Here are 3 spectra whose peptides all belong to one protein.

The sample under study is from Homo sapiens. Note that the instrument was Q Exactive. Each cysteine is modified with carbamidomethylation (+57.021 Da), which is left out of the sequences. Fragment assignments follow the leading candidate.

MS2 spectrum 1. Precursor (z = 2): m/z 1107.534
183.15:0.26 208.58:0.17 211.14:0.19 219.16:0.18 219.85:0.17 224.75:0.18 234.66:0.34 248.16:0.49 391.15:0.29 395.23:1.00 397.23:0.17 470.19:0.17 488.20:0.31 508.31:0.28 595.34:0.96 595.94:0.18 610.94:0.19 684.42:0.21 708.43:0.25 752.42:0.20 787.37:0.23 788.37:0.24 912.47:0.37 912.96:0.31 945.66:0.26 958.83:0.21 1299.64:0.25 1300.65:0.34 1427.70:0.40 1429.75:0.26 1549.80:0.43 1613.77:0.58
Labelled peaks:
y2 +TK: 248.16
y3 +F: 395.23
y4 +I: 508.31
y5 +S: 595.34
y6 +L: 708.43
y11: 1299.64
y12 +Q: 1427.70
y13 +W: 1613.77
y15++ +PI: 912.47
b4: 391.15
b5 +P: 488.20
b7 +IW: 787.37
y13-CH4SO: 1549.80
b5-H2O: 470.19
internal PI-CO: 183.15
internal PI: 211.14
internal PIW: 397.23
y15++ iso1: 912.96
y11 iso1: 1300.65
Proposed sequence: TSDSPIWQNM[Oxidation]CGLLSIFTK (confidence 0.99)

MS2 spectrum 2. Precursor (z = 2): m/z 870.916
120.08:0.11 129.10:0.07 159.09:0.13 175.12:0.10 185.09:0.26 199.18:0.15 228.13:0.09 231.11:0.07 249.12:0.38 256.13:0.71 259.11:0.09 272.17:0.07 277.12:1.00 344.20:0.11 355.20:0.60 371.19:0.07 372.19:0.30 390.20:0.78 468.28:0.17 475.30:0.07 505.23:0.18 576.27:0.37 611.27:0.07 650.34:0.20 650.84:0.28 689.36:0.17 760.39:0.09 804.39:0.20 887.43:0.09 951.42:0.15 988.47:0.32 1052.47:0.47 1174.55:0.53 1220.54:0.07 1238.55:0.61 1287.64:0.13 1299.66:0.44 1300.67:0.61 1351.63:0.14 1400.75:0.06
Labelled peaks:
y1 +R: 175.12
y4 +SNE: 505.23
y5 +A: 576.27
y7 +DI: 804.39
y8 +M[Oxidation]: 951.42
y10 +WT: 1238.55
y11 +I: 1351.63
b2 +EF: 277.12
b3 +L: 390.20
b5 +IW: 689.36
b8 +TM[Oxidation]D: 1052.47
y8-CH4SO: 887.43
y9-CH4SO: 988.47
y10-CH4SO: 1174.55
y10-H2O: 1220.54
y10-NH3++: 611.27
y11-CH4SO: 1287.64
b2-H2O: 259.11
b3-H2O: 372.19
a2: 249.12
immonium F: 120.08
immonium W: 159.09
Proposed sequence: EFLIWTM[Oxidation]DIASNER (confidence 0.99)

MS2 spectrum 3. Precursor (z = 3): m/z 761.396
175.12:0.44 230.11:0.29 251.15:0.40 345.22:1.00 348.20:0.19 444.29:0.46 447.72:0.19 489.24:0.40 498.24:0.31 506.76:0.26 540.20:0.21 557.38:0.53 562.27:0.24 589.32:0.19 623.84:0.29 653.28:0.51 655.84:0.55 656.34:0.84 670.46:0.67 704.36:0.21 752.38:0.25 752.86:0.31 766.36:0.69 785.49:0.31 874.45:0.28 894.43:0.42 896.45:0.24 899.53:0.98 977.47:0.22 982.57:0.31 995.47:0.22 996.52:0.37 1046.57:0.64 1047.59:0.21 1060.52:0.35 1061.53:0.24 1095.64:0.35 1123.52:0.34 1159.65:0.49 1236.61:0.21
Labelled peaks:
y1 +R: 175.12
y3 +GI: 345.22
y4 +V: 444.29
y5 +L: 557.38
y6 +L: 670.46
y7 +D: 785.49
y8 +N: 899.53
y9 +M[Oxidation]: 1046.57
y10 +L: 1159.65
b5: 540.20
b6 +I: 653.28
b7 +I: 766.36
b8 +Q: 894.43
b8++: 447.72
b9 +T: 995.47
b9++: 498.24
b10 +Q: 1123.52
b10++: 562.27
b11 +L: 1236.61
y9-CH4SO: 982.57
y10-CH4SO: 1095.64
b9-H2O: 977.47
b9-H2O++: 489.24
internal QT: 230.11
internal HI: 251.15
Proposed sequence: CAGNHIIQTQLM[Oxidation]NDLLVGIR (confidence 0.99)

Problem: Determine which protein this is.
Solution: tRNA (32-2'-O)-methyltransferase regulator THADA (THADA, Q6YHU6).